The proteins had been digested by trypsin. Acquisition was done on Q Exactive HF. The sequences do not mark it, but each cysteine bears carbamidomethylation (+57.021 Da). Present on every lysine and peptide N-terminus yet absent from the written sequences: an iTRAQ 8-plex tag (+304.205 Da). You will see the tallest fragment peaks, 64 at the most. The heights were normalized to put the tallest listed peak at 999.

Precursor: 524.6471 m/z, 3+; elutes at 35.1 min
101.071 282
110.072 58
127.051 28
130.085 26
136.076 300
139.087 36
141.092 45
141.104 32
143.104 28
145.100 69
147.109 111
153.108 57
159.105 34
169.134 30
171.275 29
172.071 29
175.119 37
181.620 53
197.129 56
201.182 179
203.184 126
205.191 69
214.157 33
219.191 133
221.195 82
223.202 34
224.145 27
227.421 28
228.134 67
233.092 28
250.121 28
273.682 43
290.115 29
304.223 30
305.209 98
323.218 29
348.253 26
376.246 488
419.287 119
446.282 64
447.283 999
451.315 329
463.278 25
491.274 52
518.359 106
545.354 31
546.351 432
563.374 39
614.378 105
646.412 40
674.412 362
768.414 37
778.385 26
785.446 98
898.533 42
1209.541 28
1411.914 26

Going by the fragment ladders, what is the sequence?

The 3+ precursor ion, m/z 524.6471, has neutral mass 1570.919 Da.

Stepping through the y ions from the C-terminus, beginning from water plus a proton (19.018):
y1 451.315: +432.297 = K(+304.21)
y2 614.378: +163.063 = Y
y4 785.446: +171.068 = maybe G + N; order not shown
y5 898.533: +113.087 = L/I
Difference between MH+ and the last y ion: 673.39 = a gap that this step does not resolve

With a proton (1.007) as the starting point, the b ladder from the N-terminus reads:
b1 376.246: +375.239 = A with the terminal +304.21
b2 447.283: +71.037 = A
b3 546.351: +99.068 = V
b4 674.412: +128.061 = Q

Putting the steps together: AAVQL[171.068 Da]YK. This is not a full sequence. L = Leu or Ile.

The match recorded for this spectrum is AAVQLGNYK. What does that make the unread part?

The gap of 171.068 is GN, calculated 171.064.
The whole peptide comes to 1570.929 Da, against 1570.919 measured.

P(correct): 99%
Ion assignments: 101.071 -> imm. Q, 136.076 -> imm. Y, 172.071 -> internal GN, 228.134 -> internal VQ, 305.209 -> intact tag, 348.253 -> a1+, 376.246 -> b1+, 419.287 -> a2+, 447.283 -> b2+, 451.315 -> y1+, 518.359 -> a3+, 546.351 -> b3+, 614.378 -> y2+, 646.412 -> a4+, 674.412 -> b4+, 768.414 -> y4-NH3+, 785.446 -> y4+, 898.533 -> y5+